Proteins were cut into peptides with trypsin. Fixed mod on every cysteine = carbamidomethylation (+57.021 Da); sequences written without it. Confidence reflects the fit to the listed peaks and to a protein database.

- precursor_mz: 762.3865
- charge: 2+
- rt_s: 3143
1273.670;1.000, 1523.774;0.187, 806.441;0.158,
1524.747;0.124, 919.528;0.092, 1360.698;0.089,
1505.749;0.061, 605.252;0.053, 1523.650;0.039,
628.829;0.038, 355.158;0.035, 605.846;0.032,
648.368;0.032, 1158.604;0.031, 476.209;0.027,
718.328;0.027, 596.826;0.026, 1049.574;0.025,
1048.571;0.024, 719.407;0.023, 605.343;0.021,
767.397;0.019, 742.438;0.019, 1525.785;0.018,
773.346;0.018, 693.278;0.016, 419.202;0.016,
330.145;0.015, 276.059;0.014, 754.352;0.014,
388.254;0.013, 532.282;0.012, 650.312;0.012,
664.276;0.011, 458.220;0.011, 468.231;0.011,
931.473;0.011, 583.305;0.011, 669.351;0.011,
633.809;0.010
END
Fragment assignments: 388.254: y3+ +LQK; 648.368: y5+ +M(+15.99)I; 719.407: y6+ +A; 806.441: y7+ +S; 919.528: y8+ +I; 1048.571: y9+ +E; 1273.670: y11+ +PQ; 1360.698: y12+ +S; 476.209: b4+; 605.252: b5+ +E; 718.328: b6+ +I; 742.438: y7-CH4SO+; 1158.604: y10-H2O+; 628.829: y11-NH3++; 330.145: b3-H2O+; 1523.774: precursor+; 355.158: int. PQE; 458.220: int. QEIS; 1049.574: y9+ isotope
Best hit: YSPQEISAM(+15.99)ILQK
Est. probability: 99%
PTMs: oxidation on M9
Monoisotopic mass: 1522.7701 Da
Precursor mass error: -7.7 ppm
Matched intensity: 79%
Bond coverage: 8 of 12
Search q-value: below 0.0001